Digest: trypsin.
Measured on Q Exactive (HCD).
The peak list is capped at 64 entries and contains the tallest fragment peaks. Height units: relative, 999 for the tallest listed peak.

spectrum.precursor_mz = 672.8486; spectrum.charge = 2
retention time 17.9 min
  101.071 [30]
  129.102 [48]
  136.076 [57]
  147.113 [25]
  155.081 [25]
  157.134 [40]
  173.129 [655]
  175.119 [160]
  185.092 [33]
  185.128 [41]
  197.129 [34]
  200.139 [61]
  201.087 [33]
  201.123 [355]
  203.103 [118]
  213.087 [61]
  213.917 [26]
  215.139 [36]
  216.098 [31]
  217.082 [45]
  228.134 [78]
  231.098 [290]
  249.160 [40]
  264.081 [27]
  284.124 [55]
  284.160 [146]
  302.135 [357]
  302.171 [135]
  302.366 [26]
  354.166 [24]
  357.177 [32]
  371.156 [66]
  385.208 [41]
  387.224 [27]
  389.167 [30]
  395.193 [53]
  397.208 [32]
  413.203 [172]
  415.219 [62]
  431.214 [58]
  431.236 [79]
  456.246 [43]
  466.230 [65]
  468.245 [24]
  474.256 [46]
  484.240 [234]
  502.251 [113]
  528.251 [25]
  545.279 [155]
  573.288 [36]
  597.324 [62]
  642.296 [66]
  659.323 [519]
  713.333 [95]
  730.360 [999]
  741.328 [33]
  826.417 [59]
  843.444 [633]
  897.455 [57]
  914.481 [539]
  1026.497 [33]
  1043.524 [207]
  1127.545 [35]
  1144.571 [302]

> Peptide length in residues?
The peptide has 12 residues.

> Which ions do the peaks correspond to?
y1+	175.119
y3+	431.236
y4+	545.279
y5+	659.323
y6+	730.360
y7+	843.444
y8+	914.481
y9+	1043.524
y10+	1144.571
b2+	201.123
b3+	302.171
b4+	431.214
b5+	502.251
y4-NH3+	528.251
y5-NH3+	642.296
y6-NH3+	713.333
y7-NH3+	826.417
y8-NH3+	897.455
y9-NH3+	1026.497
y10-NH3+	1127.545
b3-H2O+	284.160
b4-H2O+	413.203
b5-H2O+	484.240
b6-H2O+	597.324
a2+	173.129
a5+	474.256
int. AL-CO	157.134
int. AL	185.128
int. IT-H2O	197.129
int. EA	201.087
int. TE-CO	203.103
int. TE-H2O	213.087
int. IT	215.139
int. TE	231.098
int. TEA-H2O	284.124
int. TEA	302.135
int. EALA	385.208
int. ITEA	415.219
imm Q	101.071

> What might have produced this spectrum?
{"SITEALANNQQR": "99%"}

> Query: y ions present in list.
y1, y3, y4, y5, y6, y7, y8, y9 and y10.